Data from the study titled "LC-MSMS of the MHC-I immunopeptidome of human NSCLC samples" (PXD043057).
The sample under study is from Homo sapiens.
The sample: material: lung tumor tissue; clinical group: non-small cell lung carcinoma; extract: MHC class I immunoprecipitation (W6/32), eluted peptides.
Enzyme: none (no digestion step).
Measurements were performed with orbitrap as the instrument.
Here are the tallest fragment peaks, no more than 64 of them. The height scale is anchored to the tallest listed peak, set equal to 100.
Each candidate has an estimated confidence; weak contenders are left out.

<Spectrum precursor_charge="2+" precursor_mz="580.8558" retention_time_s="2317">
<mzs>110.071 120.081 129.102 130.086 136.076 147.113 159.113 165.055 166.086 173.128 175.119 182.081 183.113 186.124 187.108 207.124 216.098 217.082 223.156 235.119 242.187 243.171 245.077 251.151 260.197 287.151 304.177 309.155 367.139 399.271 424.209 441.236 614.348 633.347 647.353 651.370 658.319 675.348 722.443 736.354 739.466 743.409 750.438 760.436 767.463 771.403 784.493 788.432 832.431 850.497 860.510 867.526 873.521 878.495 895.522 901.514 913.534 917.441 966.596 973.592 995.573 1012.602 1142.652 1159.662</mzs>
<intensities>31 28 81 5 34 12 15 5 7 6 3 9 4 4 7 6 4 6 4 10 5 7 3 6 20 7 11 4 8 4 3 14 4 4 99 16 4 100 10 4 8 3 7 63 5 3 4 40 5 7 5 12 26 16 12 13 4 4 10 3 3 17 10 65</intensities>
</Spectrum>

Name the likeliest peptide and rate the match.
FRHPHIIKL
Match confidence: near certain

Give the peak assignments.
675.348 b5 | 647.353 a5 | 760.436 a6 | 788.432 b6 | 110.071 H immonium | 120.081 F immonium | 873.521 a7 | 260.197 y2 | 441.236 b3 | 901.514 b7 | 304.177 b2 | 243.171 y2-NH3 | 287.151 b2-NH3 | 242.187 y2-H2O | 658.319 b5-NH3 | 771.403 b6-NH3 | 424.209 b3-NH3